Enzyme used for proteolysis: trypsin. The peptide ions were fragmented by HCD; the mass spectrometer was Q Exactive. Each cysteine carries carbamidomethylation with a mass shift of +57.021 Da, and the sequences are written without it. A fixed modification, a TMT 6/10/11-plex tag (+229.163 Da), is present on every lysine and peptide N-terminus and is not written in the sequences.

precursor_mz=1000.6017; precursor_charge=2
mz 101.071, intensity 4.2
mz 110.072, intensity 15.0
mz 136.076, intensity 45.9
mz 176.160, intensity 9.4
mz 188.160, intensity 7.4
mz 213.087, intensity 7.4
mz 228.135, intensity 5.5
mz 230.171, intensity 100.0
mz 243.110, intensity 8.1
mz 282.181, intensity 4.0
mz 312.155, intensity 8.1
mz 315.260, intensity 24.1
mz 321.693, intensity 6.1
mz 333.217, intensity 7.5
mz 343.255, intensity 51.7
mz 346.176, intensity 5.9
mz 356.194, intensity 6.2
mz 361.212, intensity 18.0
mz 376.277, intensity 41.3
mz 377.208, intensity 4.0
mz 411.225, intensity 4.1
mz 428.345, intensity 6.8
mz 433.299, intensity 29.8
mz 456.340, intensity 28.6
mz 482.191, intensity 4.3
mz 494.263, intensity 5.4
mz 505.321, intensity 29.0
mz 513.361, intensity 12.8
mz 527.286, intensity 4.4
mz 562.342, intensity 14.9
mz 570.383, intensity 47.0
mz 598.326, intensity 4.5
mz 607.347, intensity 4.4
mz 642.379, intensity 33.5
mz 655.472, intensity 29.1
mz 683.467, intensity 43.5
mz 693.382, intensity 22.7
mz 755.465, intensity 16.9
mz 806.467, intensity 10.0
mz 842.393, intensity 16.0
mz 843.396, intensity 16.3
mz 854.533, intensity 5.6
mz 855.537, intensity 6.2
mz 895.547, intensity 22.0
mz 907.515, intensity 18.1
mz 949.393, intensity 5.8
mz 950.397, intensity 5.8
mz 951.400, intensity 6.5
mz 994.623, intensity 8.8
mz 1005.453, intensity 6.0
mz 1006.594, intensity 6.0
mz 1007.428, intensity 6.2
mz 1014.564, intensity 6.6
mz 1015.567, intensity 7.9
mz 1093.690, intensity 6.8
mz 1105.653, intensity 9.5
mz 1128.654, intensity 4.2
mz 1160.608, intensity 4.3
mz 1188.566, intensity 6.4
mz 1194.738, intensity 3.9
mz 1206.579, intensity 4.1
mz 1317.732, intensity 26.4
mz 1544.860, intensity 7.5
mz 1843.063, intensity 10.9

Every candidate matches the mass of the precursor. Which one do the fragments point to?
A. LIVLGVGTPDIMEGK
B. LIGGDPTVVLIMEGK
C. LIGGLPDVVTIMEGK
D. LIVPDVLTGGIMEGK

Pick C, LIGGLPDVVTIMEGK.

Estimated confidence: firm, 99%
What each peak is: 376.277 -> y1; 433.299 -> y2; 562.342 -> y3; 693.382 -> y4; 806.467 -> y5; 907.515 -> y6; 1105.653 -> y8; 1317.732 -> y10; 1544.860 -> y13; 343.255 -> b1; 456.340 -> b2; 513.361 -> b3; 570.383 -> b4; 683.467 -> b5; 895.547 -> b7; 994.623 -> b8; 1093.690 -> b9; 1194.738 -> b10; 315.260 -> a1; 428.345 -> a2; 655.472 -> a5; 213.087 -> internal PD; 228.135 -> internal IGG; 312.155 -> internal PDV; 411.225 -> internal PDVV; 230.171 -> whole tag